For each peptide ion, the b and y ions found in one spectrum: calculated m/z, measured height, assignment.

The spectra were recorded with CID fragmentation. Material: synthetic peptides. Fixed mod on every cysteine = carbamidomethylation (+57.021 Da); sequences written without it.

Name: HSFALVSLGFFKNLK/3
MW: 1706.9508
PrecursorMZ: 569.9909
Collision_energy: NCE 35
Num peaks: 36
187.62 2 y3^2+
225.10 11 b2
260.20 4 y2
325.21 2 y5^2+
328.18 7 b6^2+
372.17 18 b3
374.24 13 y3
398.74 13 y6^2+
427.25 24 y7^2+
428.24 16 b8^2+
443.20 16 b4
456.75 11 b9^2+
483.79 31 y8^2+
502.33 20 y4
527.31 56 y9^2+
530.28 4 b10^2+
556.29 56 b5
576.84 4 y10^2+
603.82 2 b11^2+
633.38 11 y11^2+
649.40 27 y5
655.36 29 b6
667.87 4 b12^2+
668.90 13 y12^2+
724.89 51 b13^2+
742.39 93 b7
781.43 22 b14^2+
785.95 100 y14^2+
796.47 29 y6
853.49 76 y7
855.47 20 b8
912.49 11 b9
966.58 9 y8
1053.61 16 y9
1059.56 4 b10
1206.63 2 b11

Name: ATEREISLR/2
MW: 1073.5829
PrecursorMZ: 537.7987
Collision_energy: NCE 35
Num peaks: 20
173.09 7 b2
175.12 35 y1
244.66 1 y4^2+
288.20 11 y2
294.14 1 b5^2+
375.24 33 y3
387.24 100 y6^2+
394.20 3 b7^2+
450.74 4 b8^2+
451.76 14 y7^2+
458.24 21 b4
488.32 81 y4
502.28 11 y8^2+
587.28 35 b5
617.36 58 y5
700.36 31 b6
773.46 3 y6
787.39 31 b7
900.48 75 b8
902.51 3 y7

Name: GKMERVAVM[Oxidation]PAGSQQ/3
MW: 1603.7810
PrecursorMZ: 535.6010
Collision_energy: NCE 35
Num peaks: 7
436.24 1 b8^2+
509.76 5 b9^2+
587.28 1 y6
593.81 4 b11^2+
622.32 5 b12^2+
665.83 14 b13^2+
729.86 100 b14^2+